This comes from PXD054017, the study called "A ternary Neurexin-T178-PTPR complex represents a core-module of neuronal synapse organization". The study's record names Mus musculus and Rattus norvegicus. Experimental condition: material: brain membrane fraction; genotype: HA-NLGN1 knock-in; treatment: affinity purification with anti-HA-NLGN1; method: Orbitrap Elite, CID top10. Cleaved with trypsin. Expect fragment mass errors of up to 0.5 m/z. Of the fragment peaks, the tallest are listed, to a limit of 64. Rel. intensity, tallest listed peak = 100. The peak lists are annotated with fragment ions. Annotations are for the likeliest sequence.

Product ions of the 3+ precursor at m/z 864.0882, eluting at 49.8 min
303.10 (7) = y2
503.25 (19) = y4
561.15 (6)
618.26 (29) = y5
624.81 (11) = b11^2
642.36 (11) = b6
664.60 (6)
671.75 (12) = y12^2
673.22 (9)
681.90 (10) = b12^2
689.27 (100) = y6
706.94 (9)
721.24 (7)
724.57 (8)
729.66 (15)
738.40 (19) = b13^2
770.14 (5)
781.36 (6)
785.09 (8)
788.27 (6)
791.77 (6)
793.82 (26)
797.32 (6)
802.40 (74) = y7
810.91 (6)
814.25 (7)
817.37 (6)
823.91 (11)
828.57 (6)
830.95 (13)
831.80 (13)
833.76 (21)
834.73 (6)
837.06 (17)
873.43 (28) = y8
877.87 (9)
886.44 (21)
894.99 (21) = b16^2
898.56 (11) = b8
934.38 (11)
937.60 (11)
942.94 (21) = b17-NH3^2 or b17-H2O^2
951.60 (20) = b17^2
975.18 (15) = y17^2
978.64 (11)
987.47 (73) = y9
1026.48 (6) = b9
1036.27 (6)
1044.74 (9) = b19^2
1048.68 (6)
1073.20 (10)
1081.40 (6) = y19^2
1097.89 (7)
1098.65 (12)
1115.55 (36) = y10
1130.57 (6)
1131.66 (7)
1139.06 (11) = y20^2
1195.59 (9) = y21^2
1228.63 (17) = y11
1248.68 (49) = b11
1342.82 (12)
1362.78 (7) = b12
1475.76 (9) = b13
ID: AEIDNVKKQC[Trioxidation]ANLQNAIADAEQR [0.80]; or something unlisted [0.20]
Observed mass: 2589.243 Da